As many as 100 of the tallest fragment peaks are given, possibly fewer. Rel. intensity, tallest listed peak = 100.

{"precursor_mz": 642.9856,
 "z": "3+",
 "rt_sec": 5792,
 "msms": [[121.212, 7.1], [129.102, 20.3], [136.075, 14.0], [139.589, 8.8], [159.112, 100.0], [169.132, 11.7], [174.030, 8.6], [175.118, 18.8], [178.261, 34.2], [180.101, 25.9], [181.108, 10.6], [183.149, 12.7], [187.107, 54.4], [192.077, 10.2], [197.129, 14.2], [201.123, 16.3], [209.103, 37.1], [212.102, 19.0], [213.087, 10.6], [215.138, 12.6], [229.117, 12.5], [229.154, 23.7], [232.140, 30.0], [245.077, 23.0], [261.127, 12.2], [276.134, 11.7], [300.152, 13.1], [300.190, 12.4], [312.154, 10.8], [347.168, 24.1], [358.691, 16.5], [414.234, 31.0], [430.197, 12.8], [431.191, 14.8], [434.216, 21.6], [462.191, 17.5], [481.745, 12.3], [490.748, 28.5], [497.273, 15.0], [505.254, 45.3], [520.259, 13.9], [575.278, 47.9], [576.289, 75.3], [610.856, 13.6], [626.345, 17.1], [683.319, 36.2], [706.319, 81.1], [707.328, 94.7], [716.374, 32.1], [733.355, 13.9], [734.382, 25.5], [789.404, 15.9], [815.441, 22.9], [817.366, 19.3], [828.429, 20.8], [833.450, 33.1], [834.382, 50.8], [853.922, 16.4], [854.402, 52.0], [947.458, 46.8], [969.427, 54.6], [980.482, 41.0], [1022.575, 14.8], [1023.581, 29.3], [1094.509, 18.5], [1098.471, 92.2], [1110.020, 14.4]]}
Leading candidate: AHPDVLTVM[Oxidation]LQMLDDGR
How sure: 99%
PTMs: oxidation on M9
Calculated mass: 1925.9339 Da
Matched intensity: 35%
Bond coverage: 12 of 16
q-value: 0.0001
Precursor neutral mass: 1925.935 Da
Residues the ladder does not order: A1-H2, P3-V5, L6-T7
Identified fragments: 175.118 = y1; 232.140 = y2; 347.168 = y3; 462.191 = y4; 575.278 = y5; 706.319 = y6; 834.382 = y7; 947.458 = y8; 1094.509 = y9; 209.103 = b2; 520.259 = b5; 734.382 = b7; 833.450 = b8; 980.482 = b9; 490.748 = b9 2+; 817.366 = y7-NH3; 716.374 = b7-H2O; 358.691 = b7-H2O 2+; 815.441 = b8-H2O; 481.745 = b9-H2O 2+; 181.108 = a2; 312.154 = internal PDV

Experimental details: Sample conditions: organism: Saccharomyces cerevisiae. Proteins were cut into peptides with trypsin. The peptide ions were fragmented by HCD.